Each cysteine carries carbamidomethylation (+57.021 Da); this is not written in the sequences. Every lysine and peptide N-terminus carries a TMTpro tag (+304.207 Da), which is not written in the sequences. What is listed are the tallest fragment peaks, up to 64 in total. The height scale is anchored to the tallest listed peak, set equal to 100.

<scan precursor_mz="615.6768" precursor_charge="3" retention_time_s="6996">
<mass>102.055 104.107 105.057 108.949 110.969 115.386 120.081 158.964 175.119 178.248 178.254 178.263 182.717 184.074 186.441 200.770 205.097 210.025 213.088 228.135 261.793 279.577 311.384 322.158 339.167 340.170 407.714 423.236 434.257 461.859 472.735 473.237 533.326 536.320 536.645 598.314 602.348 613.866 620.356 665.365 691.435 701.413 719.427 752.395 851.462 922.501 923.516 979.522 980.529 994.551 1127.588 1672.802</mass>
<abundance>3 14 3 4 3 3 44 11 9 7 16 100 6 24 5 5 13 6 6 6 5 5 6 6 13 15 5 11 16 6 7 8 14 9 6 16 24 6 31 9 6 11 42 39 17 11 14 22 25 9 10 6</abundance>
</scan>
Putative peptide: EVSVFGAVSELFTR
Certainty: near certain
Runners-up: none
Mods: only the fixed ones; Formula: C78[13C]7H134N18[15N]2O25; Calculated mass: 1844.0005 Da; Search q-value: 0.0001; Species: Mus musculus; Residues whose order the peaks leave open: F12-T13
Ion assignments: immonium E (102.055) | immonium F (120.081) | y(1) (175.119) | int FG (205.097) | int GAV (228.135) | y(3) (423.236) | b(1) (434.257) | b(2) (533.326) | y(4) (536.320) | b(3)-H2O (602.348) | b(3) (620.356) | y(5) (665.365) | a(4) (691.435) | b(4)-H2O (701.413) | b(4) (719.427) | y(6) (752.395) | y(7) (851.462) | y(8) (922.501) | b(6) (923.516) | y(9) (979.522) | y(9) M+1 (980.529) | b(7) (994.551)

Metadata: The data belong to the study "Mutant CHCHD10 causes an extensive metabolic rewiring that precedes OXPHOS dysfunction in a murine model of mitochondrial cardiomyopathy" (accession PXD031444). Sample source (organism): Mus musculus. The sample: material: heart. enzyme=trypsin. Recorded with HCD fragmentation (instrument: Orbitrap Fusion Lumos).